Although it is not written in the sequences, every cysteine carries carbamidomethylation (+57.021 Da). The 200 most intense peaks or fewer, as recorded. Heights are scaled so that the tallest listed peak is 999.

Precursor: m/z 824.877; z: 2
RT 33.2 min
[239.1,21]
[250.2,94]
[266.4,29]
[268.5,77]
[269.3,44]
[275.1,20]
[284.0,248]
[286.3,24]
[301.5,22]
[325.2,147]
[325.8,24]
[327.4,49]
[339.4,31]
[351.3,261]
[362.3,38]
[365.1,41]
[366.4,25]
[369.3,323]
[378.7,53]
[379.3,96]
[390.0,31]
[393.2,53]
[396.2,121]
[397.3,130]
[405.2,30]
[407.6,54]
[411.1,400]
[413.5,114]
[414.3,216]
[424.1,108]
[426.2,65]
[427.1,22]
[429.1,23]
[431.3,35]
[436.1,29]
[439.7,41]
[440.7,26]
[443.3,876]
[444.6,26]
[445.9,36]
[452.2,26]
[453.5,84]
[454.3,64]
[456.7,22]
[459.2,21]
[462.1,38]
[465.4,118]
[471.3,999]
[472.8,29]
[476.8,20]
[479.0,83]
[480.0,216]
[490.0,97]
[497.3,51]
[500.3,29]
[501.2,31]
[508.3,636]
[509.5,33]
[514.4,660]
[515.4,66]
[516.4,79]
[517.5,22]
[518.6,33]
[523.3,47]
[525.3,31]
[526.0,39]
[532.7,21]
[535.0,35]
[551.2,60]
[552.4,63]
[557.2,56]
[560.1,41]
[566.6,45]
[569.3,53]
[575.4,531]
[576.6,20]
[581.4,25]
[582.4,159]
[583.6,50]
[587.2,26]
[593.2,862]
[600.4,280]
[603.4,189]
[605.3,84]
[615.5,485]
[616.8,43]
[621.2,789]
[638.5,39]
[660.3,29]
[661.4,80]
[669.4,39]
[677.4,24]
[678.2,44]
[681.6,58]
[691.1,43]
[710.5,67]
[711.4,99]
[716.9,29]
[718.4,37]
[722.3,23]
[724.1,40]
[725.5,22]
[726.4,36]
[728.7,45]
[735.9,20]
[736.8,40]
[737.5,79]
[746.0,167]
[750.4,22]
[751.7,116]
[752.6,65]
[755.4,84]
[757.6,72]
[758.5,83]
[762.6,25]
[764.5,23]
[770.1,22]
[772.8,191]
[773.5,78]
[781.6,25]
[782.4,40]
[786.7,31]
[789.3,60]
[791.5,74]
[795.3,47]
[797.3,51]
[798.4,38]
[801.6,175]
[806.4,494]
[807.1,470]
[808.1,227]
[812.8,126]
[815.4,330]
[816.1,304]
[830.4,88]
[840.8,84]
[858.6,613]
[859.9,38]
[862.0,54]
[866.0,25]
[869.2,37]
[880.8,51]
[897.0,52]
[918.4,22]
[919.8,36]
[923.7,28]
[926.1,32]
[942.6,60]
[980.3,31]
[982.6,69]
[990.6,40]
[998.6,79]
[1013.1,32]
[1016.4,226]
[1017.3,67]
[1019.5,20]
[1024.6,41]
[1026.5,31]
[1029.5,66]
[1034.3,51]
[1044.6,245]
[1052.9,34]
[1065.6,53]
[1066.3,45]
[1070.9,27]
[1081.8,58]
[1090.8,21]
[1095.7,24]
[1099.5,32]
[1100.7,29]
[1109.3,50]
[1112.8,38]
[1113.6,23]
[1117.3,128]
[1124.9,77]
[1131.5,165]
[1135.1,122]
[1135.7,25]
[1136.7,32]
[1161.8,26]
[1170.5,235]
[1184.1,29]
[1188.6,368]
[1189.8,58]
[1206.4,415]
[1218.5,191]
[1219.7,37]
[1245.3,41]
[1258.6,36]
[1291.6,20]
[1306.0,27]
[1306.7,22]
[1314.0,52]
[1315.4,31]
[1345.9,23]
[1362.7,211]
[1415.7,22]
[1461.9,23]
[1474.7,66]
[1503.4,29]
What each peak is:
443.3	y4
514.4	y5
615.5	y6
801.6	y7
858.6	y8
1044.6	y9
1131.5	y10
1218.5	y11
1362.7	y13
746.0	y14^2+
431.3	b5
605.3	b7
791.5	b8
1135.7	b11
1206.4	b12
1474.7	b15
414.3	b5-17
500.3	b6-18
501.2	b6-17
773.5	b8-18
830.4	b9-18
1016.4	b10-18
1188.6	b12-18
815.4	precursor-18^2+
515.4	y5 isotope
1017.3	b10-18 isotope
1219.7	y11 isotope
Match: TGQGSSSWGWTAPNGR
P(correct): 99%
Molecular formula: C70H101N23O24; Theoretical neutral mass: 1647.7390 Da; Backbone bonds with an ion: 11 of 15; Stretches of unproven order: T1-G2, G4-S5, P13-G15

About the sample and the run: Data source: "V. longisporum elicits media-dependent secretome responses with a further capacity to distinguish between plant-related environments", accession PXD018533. The sample was sourced from Verticillium longisporum. The sample: strain: Vl43; material: culture supernatant (exoproteome); medium: simulated xylem medium; time: 4 days in test medium after 4 days pre-culture. Proteolytic enzyme: trypsin. Instrument: LTQ Orbitrap Velos, CID. Fragment m/z values are accurate only to about 0.5.